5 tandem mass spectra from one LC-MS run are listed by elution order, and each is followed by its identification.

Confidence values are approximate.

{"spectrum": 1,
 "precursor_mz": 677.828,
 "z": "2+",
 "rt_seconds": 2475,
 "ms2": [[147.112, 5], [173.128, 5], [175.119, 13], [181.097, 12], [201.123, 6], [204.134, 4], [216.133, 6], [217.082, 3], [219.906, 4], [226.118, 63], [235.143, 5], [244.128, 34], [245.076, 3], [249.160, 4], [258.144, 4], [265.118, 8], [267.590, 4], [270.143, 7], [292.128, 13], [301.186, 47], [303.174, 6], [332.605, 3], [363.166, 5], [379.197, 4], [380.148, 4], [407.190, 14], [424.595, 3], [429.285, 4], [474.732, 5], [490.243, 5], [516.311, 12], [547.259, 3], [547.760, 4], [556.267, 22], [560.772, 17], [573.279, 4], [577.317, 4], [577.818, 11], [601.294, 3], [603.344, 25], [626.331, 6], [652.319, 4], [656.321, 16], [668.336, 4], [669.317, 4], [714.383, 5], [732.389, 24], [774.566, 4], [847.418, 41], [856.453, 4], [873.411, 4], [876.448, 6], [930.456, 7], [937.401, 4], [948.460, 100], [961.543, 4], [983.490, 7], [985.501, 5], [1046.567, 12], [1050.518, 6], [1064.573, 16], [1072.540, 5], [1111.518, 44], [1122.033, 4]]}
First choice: (+43.01)-SLYTDESSKPGK (secure, 99%)
Assigned peaks: 147.112 -> y1, 204.134 -> y2, 216.133 -> a2, 217.082 -> internal TD, 226.118 -> b2-H2O, 244.128 -> b2, 245.076 -> internal DE, 265.118 -> internal YT, 301.186 -> y3, 379.197 -> a3, 407.190 -> b3, 429.285 -> y4, 474.732 -> y9^2, 516.311 -> y5, 547.259 -> y10-H2O^2, 547.760 -> y10-H2O^2 iso1, 556.267 -> y10^2, 603.344 -> y6, 669.317 -> precursor-NH3^2, 714.383 -> y7-H2O, 732.389 -> y7, 847.418 -> y8, 930.456 -> y9-H2O, 948.460 -> y9, 1111.518 -> y10

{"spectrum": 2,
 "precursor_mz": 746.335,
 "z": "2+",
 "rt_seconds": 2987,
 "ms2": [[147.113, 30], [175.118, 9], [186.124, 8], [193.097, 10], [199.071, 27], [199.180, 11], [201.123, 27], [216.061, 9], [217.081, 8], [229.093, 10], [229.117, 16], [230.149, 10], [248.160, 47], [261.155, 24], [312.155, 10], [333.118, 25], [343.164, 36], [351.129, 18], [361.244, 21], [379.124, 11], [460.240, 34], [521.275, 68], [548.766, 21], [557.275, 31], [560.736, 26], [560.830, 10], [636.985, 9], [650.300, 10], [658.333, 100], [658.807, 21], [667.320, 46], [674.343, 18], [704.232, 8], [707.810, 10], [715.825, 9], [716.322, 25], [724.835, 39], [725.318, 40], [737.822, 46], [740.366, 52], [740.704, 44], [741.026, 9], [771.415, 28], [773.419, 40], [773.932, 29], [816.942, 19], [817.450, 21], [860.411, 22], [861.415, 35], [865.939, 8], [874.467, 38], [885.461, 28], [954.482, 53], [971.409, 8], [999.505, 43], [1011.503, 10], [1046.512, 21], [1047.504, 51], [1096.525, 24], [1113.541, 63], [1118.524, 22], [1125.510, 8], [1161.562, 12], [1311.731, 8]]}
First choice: (+43.01)-DGYNNNIHC(+57.02)LTK (secure, 99%)
Assigned peaks: 147.113 -> y1, 216.061 -> b2, 229.093 -> internal NN, 230.149 -> y2-H2O, 248.160 -> y2, 351.129 -> a3, 361.244 -> y3, 379.124 -> b3, 521.275 -> y4, 548.766 -> y9-NH3^2, 557.275 -> y9^2, 658.333 -> y5, 658.807 -> y11-NH3^2, 667.320 -> y11^2, 704.232 -> b6-NH3, 737.822 -> precursor-NH3^2, 771.415 -> y6, 885.461 -> y7, 999.505 -> y8, 1096.525 -> y9-NH3, 1113.541 -> y9

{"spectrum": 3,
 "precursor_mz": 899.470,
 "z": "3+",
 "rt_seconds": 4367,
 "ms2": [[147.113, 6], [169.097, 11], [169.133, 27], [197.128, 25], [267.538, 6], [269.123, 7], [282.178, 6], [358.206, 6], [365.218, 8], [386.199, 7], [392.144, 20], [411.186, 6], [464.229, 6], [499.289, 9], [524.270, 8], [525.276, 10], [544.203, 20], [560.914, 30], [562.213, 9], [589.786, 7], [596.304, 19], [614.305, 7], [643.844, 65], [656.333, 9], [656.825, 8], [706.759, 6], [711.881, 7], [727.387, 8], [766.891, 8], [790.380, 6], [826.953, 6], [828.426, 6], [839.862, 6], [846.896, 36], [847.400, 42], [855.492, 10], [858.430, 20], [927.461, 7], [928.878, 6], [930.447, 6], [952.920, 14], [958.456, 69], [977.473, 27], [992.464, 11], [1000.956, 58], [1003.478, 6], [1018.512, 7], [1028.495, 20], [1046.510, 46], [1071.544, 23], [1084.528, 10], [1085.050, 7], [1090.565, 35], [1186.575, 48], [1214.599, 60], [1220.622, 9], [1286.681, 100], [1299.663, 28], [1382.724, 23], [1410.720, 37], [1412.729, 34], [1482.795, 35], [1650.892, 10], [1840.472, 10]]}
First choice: RPSTSQ(+0.98)TVSTPAPVPVIESTEAIEAK (probable, 90%)
Assigned peaks: 147.113 -> y1, 365.218 -> internal PAPV, 464.229 -> b9-H2O^2, 643.844 -> y12^2, 656.333 -> b13^2, 858.430 -> b8, 977.473 -> y9, 1018.512 -> a10, 1028.495 -> b10-H2O, 1046.510 -> b10, 1090.565 -> y10, 1214.599 -> b12, 1286.681 -> y12, 1382.724 -> a14, 1410.720 -> b14, 1482.795 -> y14, 1650.892 -> y16

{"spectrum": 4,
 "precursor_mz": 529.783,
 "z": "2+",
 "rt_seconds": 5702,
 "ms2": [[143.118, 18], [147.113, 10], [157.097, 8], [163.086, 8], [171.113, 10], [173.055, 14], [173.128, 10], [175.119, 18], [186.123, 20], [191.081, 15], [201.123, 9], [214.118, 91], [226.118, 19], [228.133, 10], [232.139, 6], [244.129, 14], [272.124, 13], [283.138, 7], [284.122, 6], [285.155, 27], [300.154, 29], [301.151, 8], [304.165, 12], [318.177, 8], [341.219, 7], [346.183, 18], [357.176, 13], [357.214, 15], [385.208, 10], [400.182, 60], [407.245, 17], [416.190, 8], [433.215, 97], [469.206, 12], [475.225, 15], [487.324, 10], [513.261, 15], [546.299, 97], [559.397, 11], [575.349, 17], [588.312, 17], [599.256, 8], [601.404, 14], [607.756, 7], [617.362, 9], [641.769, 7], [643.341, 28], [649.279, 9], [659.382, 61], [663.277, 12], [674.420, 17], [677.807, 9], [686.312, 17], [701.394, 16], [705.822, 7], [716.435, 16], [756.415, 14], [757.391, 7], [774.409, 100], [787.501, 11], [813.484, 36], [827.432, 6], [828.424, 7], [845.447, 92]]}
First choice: (+43.01)-GIADLLSNGR (secure, 99%)
Assigned peaks: 173.128 -> internal LS-CO, 175.119 -> y1, 186.123 -> a2, 201.123 -> internal LS, 214.118 -> b2, 232.139 -> y2, 285.155 -> b3, 300.154 -> internal IAD, 346.183 -> y3, 400.182 -> b4, 416.190 -> y4-NH3, 433.215 -> y4, 513.261 -> b5, 546.299 -> y5, 659.382 -> y6, 774.409 -> y7, 827.432 -> b8, 828.424 -> y8-NH3, 845.447 -> y8

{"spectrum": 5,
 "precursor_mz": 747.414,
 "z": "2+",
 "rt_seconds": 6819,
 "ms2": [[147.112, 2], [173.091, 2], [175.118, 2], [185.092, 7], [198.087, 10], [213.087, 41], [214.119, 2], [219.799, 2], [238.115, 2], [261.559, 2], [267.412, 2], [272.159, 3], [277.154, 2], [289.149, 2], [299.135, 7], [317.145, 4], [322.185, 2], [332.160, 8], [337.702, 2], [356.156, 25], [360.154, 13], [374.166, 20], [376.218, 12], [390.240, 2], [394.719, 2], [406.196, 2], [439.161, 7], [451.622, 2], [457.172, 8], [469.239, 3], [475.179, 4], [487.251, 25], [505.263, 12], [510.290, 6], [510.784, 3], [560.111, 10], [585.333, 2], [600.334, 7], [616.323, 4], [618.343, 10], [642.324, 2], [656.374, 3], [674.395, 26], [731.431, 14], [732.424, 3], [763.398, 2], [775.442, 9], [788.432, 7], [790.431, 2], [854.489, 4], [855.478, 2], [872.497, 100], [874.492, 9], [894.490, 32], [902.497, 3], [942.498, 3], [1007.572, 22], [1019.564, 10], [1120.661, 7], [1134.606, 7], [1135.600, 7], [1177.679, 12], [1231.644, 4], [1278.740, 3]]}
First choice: (+43.01)-TATGLLYIIETQK (secure, 99%)
Assigned peaks: 147.112 -> y1, 198.087 -> b2-H2O, 272.159 -> internal TGL, 289.149 -> a3, 299.135 -> b3-H2O, 317.145 -> b3, 356.156 -> b4-H2O, 374.166 -> b4, 376.218 -> y3, 390.240 -> internal LLY, 469.239 -> b5-H2O, 487.251 -> b5, 505.263 -> y4, 600.334 -> b6, 618.343 -> y5, 731.431 -> y6, 763.398 -> b7, 894.490 -> y7, 1007.572 -> y8, 1120.661 -> y9, 1177.679 -> y10, 1278.740 -> y11

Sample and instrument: Taxon: Homo sapiens. Recorded for this sample: strain: NB4; material: cells; medium: RPMI-1640; method: label-free nanoLC-MS/MS, Q Exactive, Top10 HCD. Protease used: trypsin. Note that fragmentation was by HCD.